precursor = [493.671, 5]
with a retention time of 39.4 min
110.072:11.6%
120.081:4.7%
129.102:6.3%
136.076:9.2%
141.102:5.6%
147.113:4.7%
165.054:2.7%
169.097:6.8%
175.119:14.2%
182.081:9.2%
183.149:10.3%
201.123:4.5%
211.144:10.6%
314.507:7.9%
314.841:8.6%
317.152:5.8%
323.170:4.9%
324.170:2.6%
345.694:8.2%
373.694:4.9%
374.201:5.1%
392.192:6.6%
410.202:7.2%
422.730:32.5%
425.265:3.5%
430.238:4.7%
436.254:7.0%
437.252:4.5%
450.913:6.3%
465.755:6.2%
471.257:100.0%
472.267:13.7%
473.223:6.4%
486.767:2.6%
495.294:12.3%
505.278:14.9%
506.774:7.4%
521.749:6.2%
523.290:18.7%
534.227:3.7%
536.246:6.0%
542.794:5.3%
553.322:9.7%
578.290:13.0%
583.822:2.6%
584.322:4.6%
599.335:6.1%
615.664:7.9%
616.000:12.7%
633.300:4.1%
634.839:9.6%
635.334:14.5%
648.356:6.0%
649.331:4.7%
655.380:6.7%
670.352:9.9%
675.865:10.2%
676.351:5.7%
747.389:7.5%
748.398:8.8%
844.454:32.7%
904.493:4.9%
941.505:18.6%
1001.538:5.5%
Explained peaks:
y1 +R	175.119
y3 +LH	425.265
y4 +Q	553.322
y5²⁺ +H	345.694
y6 +G	747.389
y6²⁺	374.201
y7 +P	844.454
y7²⁺	422.730
y8 +P	941.505
y8²⁺	471.257
y8³⁺	314.507
y9²⁺ +A	506.774
y12²⁺ +LLA	655.380
y12³⁺	437.252
y17³⁺	615.664
b2 +LP	211.144
b5 +PAG	436.254
b6 +S	523.290
b12²⁺	578.290
b13²⁺ +L	634.839
b6-H2O	505.278
a2	183.149
a6	495.294
int(PA-CO)	141.102
int(PA)	169.097
int(PPAG)	323.170
int(PPAGS)	410.202
int(PPDSH)	534.227
int(PDSHV)	536.246
int(PPDSHV)	633.300
int(PDSHVL)	649.331
Imm-H	110.072
y8³⁺+i	314.841
y17³⁺+i	616.000
Peptide call: LPPAGSPPDSHVLLAAPPGHQLHR [near certain]
Calculated mass: 2463.3135 Da
Source protein: Alpha-2-HS-glycoprotein (AHSG, P02765)
Protein positions: 288-311

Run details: organism=Homo sapiens. The method of fragmentation was HCD.